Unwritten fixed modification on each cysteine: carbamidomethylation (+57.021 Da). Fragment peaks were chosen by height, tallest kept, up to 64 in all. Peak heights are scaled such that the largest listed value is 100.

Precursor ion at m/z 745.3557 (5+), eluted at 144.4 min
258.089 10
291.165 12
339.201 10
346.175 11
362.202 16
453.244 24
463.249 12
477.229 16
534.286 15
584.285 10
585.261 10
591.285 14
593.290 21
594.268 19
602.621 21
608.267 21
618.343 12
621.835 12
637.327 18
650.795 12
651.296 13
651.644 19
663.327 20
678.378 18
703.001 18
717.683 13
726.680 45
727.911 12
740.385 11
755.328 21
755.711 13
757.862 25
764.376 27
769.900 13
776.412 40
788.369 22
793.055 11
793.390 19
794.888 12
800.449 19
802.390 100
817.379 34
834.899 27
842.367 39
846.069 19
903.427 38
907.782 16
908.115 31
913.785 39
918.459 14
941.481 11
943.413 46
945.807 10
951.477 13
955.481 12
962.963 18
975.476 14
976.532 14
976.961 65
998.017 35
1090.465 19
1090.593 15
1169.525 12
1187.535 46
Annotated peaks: 291.165 -> y3, 362.202 -> y4, 477.229 -> y5, 608.267 -> y6, 842.367 -> y8, 943.413 -> y9, 1187.535 -> y11, 594.268 -> y11^2, 591.285 -> b5, 817.379 -> b7, 650.795 -> b11^2, 757.862 -> b13^2, 834.899 -> b15^2, 903.427 -> b16^2, 602.621 -> b16^3, 976.961 -> b17^2, 651.644 -> b17^3, 703.001 -> b19^3, 726.680 -> b20^3, 764.376 -> b21^3, 802.390 -> b22^3, 846.069 -> b23^3, 1169.525 -> y11-H2O, 585.261 -> y11-H2O^2, 339.201 -> PGAI internal, 346.175 -> PFT internal, 453.244 -> PGAIN internal, 584.285 -> PGAINM internal, 651.296 -> b11^2 isotope
Sequences that fit:
1) FRGTEPEPRDDTLPGHFPGAINMPFTSFMDASGK - near certain, 99%
PTMs: none; Precursor mass error: +3.4 ppm; Intensity explained: 56%; Bond coverage: 18 of 33; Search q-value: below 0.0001; Species: Sparus aurata; Measured neutral mass: 3721.742 Da

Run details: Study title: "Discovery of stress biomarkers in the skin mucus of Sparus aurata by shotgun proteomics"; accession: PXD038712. Biological source: Sparus aurata. Sample details: material: skin mucus; treatment: hypoxia. Digestion enzyme: trypsin. The mass spectrometer was Q Exactive.